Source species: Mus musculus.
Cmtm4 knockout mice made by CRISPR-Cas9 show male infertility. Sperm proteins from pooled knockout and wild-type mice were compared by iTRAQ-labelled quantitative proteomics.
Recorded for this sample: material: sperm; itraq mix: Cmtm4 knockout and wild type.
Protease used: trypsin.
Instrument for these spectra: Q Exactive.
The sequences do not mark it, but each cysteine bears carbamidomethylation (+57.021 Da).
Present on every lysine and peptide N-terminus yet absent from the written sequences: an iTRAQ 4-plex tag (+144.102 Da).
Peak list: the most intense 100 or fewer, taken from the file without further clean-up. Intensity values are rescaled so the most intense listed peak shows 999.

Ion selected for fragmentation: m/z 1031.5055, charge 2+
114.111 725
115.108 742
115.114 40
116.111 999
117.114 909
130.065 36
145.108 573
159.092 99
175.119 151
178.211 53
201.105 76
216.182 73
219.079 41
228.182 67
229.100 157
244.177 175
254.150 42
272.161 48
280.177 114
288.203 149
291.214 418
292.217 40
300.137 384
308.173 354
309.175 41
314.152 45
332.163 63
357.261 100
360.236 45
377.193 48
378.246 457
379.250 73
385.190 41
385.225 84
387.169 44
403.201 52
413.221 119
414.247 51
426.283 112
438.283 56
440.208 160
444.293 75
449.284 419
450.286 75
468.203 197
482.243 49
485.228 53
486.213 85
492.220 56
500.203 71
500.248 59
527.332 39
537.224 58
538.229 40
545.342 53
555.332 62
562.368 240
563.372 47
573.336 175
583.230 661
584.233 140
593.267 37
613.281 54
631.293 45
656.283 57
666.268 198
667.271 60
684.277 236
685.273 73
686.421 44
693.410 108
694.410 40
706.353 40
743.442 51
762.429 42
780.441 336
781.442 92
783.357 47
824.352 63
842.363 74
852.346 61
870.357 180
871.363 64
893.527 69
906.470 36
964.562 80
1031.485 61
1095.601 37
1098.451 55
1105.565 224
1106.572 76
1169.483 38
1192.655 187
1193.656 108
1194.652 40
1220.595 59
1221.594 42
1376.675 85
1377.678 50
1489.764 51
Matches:
1. YCN(+0.98)TWPMAISMLASK, probability 99%
PTMs: deamidation on N3; Calculated mass: 2060.9977 Da; Mass error: -0.6 ppm; Matched intensity: 78%; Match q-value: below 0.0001; From protein: Sorbitol dehydrogenase (Sord, Q64442); Observed mass: 2060.996 Da; Stretches of unproven order: none
Peaks accounted for: [(116.111, "reporter ion"), (117.114, "reporter ion"), (115.108, "reporter ion"), (114.111, "reporter ion"), (583.230, "b3+"), (145.108, "tag ion"), (378.246, "y2+"), (449.284, "y3+"), (291.214, "y1+"), (300.137, "int PMA"), (308.173, "b1+"), (780.441, "y6+"), (562.368, "y4+"), (684.277, "b4+"), (666.268, "b4-H2O+"), (468.203, "b2+"), (1192.655, "y10+"), (870.357, "b5+"), (440.208, "a2+"), (229.100, "int PM"), (584.233, "b3+ isotope"), (413.221, "int PMAI"), (280.177, "a1+"), (693.410, "y5+"), (1193.656, "y10+ isotope"), (159.092, "imm. W"), (781.442, "y6+ isotope"), (486.213, "int WPMA"), (964.562, "y8+"), (201.105, "int PM-CO"), (450.286, "y3+ isotope"), (842.363, "a5+"), (379.250, "y2+ isotope"), (893.527, "y7+"), (871.363, "b5+ isotope"), (332.163, "int ISM"), (852.346, "b5-H2O+"), (667.271, "b4-H2O+ isotope"), (656.283, "a4+"), (1098.451, "b7+"), (545.342, "y4-NH3+"), (403.201, "int MAIS"), (272.161, "int AIS"), (563.372, "y4+ isotope"), (360.236, "y2-H2O+"), (631.293, "int PMAISM"), (314.152, "int ISM-H2O"), (254.150, "int AIS-H2O"), (762.429, "y6-H2O+"), (385.190, "int TWP"), (309.175, "b1+ isotope"), (219.079, "int SM"), (115.114, "reporter ion"), (292.217, "y1+ isotope"), (694.410, "y5+ isotope"), (1194.652, "y10+ 2nd isotope"), (1169.483, "b8+"), (1095.601, "y9+")]